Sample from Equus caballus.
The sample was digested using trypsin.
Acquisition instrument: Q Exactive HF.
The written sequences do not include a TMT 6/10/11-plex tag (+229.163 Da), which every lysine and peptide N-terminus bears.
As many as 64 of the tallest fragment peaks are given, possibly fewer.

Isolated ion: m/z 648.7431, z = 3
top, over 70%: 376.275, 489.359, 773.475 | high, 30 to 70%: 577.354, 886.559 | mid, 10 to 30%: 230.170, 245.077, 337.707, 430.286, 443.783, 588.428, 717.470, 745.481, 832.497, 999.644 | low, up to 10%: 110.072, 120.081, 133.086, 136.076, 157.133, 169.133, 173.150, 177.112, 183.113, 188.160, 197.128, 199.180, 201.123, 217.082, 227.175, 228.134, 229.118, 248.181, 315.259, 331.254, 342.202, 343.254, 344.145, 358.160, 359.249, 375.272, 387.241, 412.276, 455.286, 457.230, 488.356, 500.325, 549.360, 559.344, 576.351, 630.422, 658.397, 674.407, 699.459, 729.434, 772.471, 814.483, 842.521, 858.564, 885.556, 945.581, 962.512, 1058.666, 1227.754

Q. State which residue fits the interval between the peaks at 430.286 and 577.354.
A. The observed gap, 147.068, agrees with the residue mass of phenylalanine (F), 147.068.

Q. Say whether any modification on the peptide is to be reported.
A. Negative.

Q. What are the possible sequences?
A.
1. ISFPVILLDEVLK | 99%

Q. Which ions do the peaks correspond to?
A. 120.081 immonium F, 169.133 internal PV-CO, 197.128 internal PV, 199.180 internal IL-CO, 201.123 internal LD-CO, 217.082 internal DE-CO, 227.175 internal IL, 229.118 internal LD, 230.170 tag ion, 245.077 internal DE, 315.259 a1, 342.202 internal LLD, 343.254 b1, 344.145 internal DEV, 358.160 internal LDE, 376.275 y1, 412.276 b2-H2O, 430.286 b2, 455.286 internal ILLD, 457.230 internal LDEV, 489.359 y2, 549.360 a3, 559.344 b3-H2O, 577.354 b3, 588.428 y3, 674.407 b4, 699.459 y4-H2O, 717.470 y4, 745.481 a5, 773.475 b5, 814.483 y5-H2O, 832.497 y5, 858.564 a6, 886.559 b6, 945.581 y6, 999.644 b7, 1058.666 y7, 1227.754 b9

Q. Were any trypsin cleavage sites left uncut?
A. There are none.

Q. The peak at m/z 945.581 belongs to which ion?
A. The signal at m/z 945.581 corresponds to y6, namely the last 6 residues (LDEVLK), charge 1+.

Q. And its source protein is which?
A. Calcium-transporting ATPase (ATP2A1, A0A5F5PZQ9), residues 972 to 984.

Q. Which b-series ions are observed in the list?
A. b1, b2, b3, b4, b5, b6, b7 and b9.